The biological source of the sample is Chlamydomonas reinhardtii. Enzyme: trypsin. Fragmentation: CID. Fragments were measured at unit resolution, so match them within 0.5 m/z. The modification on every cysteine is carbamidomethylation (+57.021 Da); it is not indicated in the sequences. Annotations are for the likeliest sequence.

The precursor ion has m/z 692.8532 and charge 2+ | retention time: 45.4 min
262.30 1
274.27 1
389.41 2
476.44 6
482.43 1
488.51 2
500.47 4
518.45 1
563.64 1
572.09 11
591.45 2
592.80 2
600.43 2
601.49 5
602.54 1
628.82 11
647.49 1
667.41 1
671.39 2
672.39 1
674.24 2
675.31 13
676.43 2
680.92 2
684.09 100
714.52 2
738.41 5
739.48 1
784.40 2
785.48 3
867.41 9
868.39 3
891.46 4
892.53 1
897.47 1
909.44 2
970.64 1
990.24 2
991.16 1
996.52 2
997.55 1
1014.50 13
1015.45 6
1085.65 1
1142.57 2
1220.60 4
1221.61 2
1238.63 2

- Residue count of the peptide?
  Residue count: 11.

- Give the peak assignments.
  476.44,y4
591.45,y5
738.41,y6
867.41,y7
1014.50,y8
1142.57,y9
572.09,y9^2
628.82,y10^2
909.44,b7
996.52,y8-H2O
500.47,b4-H2O
891.46,b7-H2O
1220.60,b10-H2O
684.09,prec-H2O^2
739.48,y6 isotope
868.39,y7 isotope
1015.45,y8 isotope

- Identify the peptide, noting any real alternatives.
  EIKFEFDTIDK (prob. 99%)

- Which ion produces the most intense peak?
  The peak at m/z 684.09 comes from prec-H2O^2, that is, the whole peptide after loss of water.

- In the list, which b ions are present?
  b7.

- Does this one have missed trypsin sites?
  1 left uncut: after K3.